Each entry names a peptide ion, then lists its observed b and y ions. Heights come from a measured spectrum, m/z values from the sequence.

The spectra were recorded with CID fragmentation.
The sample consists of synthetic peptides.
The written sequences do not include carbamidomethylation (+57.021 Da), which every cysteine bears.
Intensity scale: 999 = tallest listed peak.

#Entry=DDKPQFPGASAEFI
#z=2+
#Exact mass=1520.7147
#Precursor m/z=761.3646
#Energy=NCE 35
279.170 / 140 "y2"
359.156 / 30 "b3"
408.213 / 20 "y3"
456.209 / 10 "b4"
479.250 / 20 "y4"
557.762 / 10 "b11^2"
566.282 / 60 "y5"
584.267 / 110 "b5"
622.283 / 140 "b12^2"
637.319 / 20 "y6"
646.338 / 110 "y12^2"
694.341 / 20 "y7"
695.817 / 749 "b13^2"
703.851 / 20 "y13^2"
731.336 / 999 "b6"
791.393 / 969 "y8"
828.389 / 30 "b7"
885.410 / 60 "b8"
938.462 / 180 "y9"
956.447 / 170 "b9"
1043.479 / 80 "b10"
1114.516 / 100 "b11"
1163.573 / 240 "y11"
1243.559 / 390 "b12"
1390.627 / 20 "b13"
//

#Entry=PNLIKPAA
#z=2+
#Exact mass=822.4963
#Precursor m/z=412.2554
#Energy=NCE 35
161.092 / 20 "y2"
212.103 / 809 "b2"
258.145 / 360 "y3"
306.708 / 50 "y6^2"
325.187 / 709 "b3"
332.213 / 30 "b6^2"
363.729 / 10 "y7^2"
367.732 / 360 "b7^2"
386.240 / 559 "y4"
438.271 / 190 "b4"
499.324 / 789 "y5"
566.366 / 60 "b5"
612.408 / 999 "y6"
726.451 / 350 "y7"
734.456 / 50 "b7"
//

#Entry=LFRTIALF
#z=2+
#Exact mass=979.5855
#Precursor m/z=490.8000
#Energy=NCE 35
166.086 / 380 "y1"
261.160 / 50 "b2"
279.170 / 260 "y2"
350.207 / 70 "y3"
351.719 / 40 "b6^2"
408.261 / 430 "b7^2"
417.261 / 70 "b3"
434.258 / 10 "y7^2"
463.292 / 30 "y4"
518.309 / 120 "b4"
564.339 / 40 "y5"
631.393 / 170 "b5"
702.430 / 420 "b6"
720.440 / 100 "y6"
815.514 / 999 "b7"
//

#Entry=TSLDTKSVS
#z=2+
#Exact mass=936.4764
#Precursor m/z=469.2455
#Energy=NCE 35
189.087 / 361 "b2"
205.118 / 42 "y2"
302.171 / 64 "b3"
375.206 / 170 "y7^2"
416.724 / 149 "b8^2"
417.198 / 999 "b4"
418.722 / 42 "y8^2"
420.245 / 106 "y4"
518.246 / 64 "b5"
521.293 / 213 "y5"
636.320 / 531 "y6"
646.341 / 106 "b6"
733.373 / 106 "b7"
749.404 / 872 "y7"
832.441 / 446 "b8"
836.436 / 42 "y8"
//

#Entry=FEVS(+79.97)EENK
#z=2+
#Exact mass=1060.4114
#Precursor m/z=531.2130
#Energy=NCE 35
260.124 / 60 "y4^2"
261.156 / 140 "y2"
277.118 / 999 "b2"
343.623 / 60 "y5^2"
376.187 / 190 "b3"
390.198 / 120 "y3"
393.157 / 80 "y6^2"
457.679 / 130 "y7^2"
519.241 / 460 "y4"
543.185 / 30 "b4"
672.228 / 80 "b5"
686.239 / 400 "y5"
785.308 / 719 "y6"
801.270 / 110 "b6"
914.350 / 80 "y7"
915.313 / 120 "b7"
//

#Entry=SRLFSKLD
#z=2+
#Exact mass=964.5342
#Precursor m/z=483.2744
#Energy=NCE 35
244.140 / 20 "b2"
247.129 / 130 "y2"
296.166 / 10 "b5^2"
357.224 / 20 "b3"
360.214 / 40 "b6^2"
375.224 / 30 "y3"
416.756 / 999 "b7^2"
462.256 / 30 "y4"
504.293 / 90 "b4"
591.325 / 130 "b5"
609.324 / 30 "y5"
719.420 / 440 "b6"
722.408 / 30 "y6"
//

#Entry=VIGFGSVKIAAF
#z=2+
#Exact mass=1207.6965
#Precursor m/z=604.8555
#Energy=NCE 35
213.160 / 130 "b2"
237.123 / 140 "y2"
270.181 / 70 "b3"
308.160 / 20 "y3"
417.250 / 100 "b4"
421.245 / 50 "y4"
451.279 / 20 "b9^2"
474.271 / 50 "b5"
486.797 / 40 "b10^2"
498.779 / 90 "y10^2"
522.316 / 260 "b11^2"
549.340 / 210 "y5"
555.321 / 80 "y11^2"
561.303 / 70 "b6"
648.408 / 120 "y6"
660.372 / 120 "b7"
735.440 / 150 "y7"
788.466 / 80 "b8"
792.461 / 719 "y8"
901.551 / 190 "b9"
939.530 / 150 "y9"
972.588 / 539 "b10"
996.551 / 999 "y10"
1043.625 / 569 "b11"
1109.635 / 10 "y11"
//

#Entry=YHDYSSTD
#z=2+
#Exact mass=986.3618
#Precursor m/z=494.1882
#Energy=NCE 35
235.092 / 380 "y2"
290.114 / 30 "b4^2"
301.130 / 80 "b2"
322.124 / 120 "y3"
333.630 / 10 "b5^2"
377.146 / 70 "b6^2"
409.157 / 619 "y4"
412.656 / 80 "y7^2"
416.156 / 110 "b3"
427.669 / 490 "b7^2"
572.220 / 30 "y5"
579.220 / 210 "b4"
666.252 / 320 "b5"
687.247 / 170 "y6"
753.284 / 619 "b6"
854.332 / 999 "b7"
//

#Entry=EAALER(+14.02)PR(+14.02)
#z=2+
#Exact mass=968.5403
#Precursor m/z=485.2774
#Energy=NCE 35
189.135 / 200 "y1"
201.087 / 80 "b2"
272.124 / 110 "b3"
286.187 / 320 "y2"
293.177 / 30 "y4^2"
342.687 / 20 "b6^2"
349.719 / 90 "y5^2"
385.208 / 280 "b4"
391.214 / 40 "b7^2"
420.756 / 999 "y7^2"
456.304 / 430 "y3"
514.251 / 70 "b5"
585.347 / 100 "y4"
684.367 / 130 "b6"
698.431 / 50 "y5"
769.468 / 90 "y6"
781.420 / 110 "b7"
//

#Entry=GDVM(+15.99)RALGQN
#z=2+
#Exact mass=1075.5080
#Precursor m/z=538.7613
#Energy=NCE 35
261.119 / 40 "y2"
272.124 / 20 "b3"
318.141 / 300 "y3"
380.195 / 20 "b7^2"
403.203 / 20 "y7^2"
408.705 / 30 "b8^2"
419.159 / 30 "b4"
431.225 / 160 "y4"
452.737 / 160 "y8^2"
472.735 / 480 "b9^2"
502.262 / 90 "y5"
510.251 / 70 "y9^2"
575.261 / 50 "b5"
646.298 / 220 "b6"
658.363 / 60 "y6"
759.382 / 999 "b7"
805.398 / 60 "y7"
816.403 / 120 "b8"
944.462 / 220 "b9"
//

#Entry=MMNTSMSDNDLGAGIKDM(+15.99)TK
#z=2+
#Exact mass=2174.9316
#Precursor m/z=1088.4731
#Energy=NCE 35
377.131 / 120 "b3"
395.196 / 80 "y3"
478.179 / 40 "b4"
510.223 / 80 "y4"
565.211 / 80 "b5"
582.800 / 80 "y11^2"
638.318 / 120 "y5"
696.251 / 80 "b6"
697.335 / 80 "y13^2"
751.402 / 80 "y6"
783.283 / 40 "b7"
806.371 / 80 "y15^2"
808.423 / 320 "y7"
833.865 / 80 "b16^2"
879.460 / 240 "y8"
898.310 / 280 "b8"
900.411 / 160 "y17^2"
936.482 / 480 "y9"
957.433 / 320 "y18^2"
1012.353 / 80 "b9"
1015.420 / 200 "b19^2"
1022.953 / 160 "y19^2"
1049.566 / 999 "y10"
1127.380 / 280 "b10"
1164.593 / 120 "y11"
1240.464 / 120 "b11"
1278.636 / 559 "y12"
1297.486 / 80 "b12"
1368.523 / 40 "b13"
1393.663 / 200 "y13"
1480.695 / 440 "y14"
1538.628 / 80 "b15"
1611.735 / 80 "y15"
1698.767 / 160 "y16"
1781.750 / 240 "b17"
//

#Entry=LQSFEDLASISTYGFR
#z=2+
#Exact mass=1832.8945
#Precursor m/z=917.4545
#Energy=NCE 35
322.187 / 10 "y2"
329.182 / 20 "b3"
379.209 / 100 "y3"
542.272 / 120 "y4"
605.293 / 20 "b5"
643.320 / 210 "y5"
720.320 / 50 "b6"
730.352 / 999 "y6"
833.404 / 90 "b7"
843.436 / 260 "y7"
860.912 / 20 "y15^2"
904.441 / 150 "b8"
930.468 / 729 "y8"
991.473 / 90 "b9"
1001.505 / 500 "y9"
1104.557 / 130 "b10"
1114.589 / 130 "y10"
1191.589 / 30 "b11"
1229.616 / 160 "y11"
1358.659 / 90 "y12"
1455.700 / 20 "b13"
1505.727 / 60 "y13"
1592.759 / 180 "y14"
//